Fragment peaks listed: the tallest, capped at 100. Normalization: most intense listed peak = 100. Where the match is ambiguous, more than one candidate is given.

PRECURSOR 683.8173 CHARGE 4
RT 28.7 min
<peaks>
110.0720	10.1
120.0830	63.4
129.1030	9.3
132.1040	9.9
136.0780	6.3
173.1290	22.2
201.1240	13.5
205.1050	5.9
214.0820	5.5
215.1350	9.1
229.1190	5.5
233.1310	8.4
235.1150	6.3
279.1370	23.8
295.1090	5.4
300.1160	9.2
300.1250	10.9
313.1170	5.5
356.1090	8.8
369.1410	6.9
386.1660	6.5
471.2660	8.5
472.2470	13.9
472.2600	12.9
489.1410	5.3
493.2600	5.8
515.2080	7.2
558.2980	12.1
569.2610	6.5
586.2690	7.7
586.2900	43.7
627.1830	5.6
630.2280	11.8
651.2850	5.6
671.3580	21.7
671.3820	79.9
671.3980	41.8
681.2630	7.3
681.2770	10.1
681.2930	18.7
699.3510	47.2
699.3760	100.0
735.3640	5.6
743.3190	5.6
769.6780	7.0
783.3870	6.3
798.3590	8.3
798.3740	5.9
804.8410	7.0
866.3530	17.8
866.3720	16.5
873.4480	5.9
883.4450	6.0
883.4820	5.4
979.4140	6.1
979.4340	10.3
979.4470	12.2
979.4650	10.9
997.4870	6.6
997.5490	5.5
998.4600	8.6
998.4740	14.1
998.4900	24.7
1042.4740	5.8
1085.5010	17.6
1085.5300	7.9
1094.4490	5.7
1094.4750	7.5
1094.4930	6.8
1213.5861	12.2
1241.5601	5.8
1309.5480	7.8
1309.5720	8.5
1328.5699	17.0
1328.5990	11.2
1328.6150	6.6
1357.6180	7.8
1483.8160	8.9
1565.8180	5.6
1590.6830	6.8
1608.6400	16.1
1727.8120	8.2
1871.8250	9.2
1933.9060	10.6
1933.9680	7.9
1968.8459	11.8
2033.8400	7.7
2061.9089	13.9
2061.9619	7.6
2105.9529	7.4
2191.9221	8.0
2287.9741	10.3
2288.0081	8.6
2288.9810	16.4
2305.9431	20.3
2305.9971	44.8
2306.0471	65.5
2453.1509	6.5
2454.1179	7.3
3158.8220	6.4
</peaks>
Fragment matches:
132.1040	y1 +L
279.1370	y2 +M(+15.99)
2033.8400	y18
201.1240	b2 +SL
472.2470	b4 +DR
586.2900	b5 +N
699.3760	b6 +L
998.4900	b9 +PSD
1085.5300	b10 +S
1213.5861	b11 +Q
1328.6150	b12 +D
1933.9060	b18
769.6780	b21(3+) +EED
2454.1179	b22 +F
569.2610	b5-17
173.1290	a2
558.2980	a5
671.3820	a6
515.2080	internal PSDSQ
110.0720	imm H
120.0830	imm F
Hits:
1. SLDRNLPSDSQDLGQHGLEEDFM(+15.99)L, 99%
Calculated mass: 2731.2395 Da
Mass error: +0.2 ppm
Explained intensity: 36%
Protein match: Serglycin (SRGN, P10124)
Protein positions: 135-158
Taxon: Homo sapiens

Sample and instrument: The specimen is from Homo sapiens. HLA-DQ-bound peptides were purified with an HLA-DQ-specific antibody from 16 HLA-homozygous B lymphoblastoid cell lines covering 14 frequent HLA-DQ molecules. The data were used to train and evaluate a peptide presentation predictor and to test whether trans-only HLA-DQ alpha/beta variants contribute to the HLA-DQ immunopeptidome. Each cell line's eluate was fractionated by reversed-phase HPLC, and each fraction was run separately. Sample conditions: run type: fraction series; strain: IHW09084; material: HLA-homozygous B lymphoblastoid cells; medium: RPMI with 15% fetal bovine serum and sodium pyruvate; extract: HLA-DQ-bound peptides (SPVL3 antibody affinity eluate); fraction: RP-HPLC fraction 24. The peptides under study were measured in the absence of a protease digestion step. The instrument was TripleTOF 5600.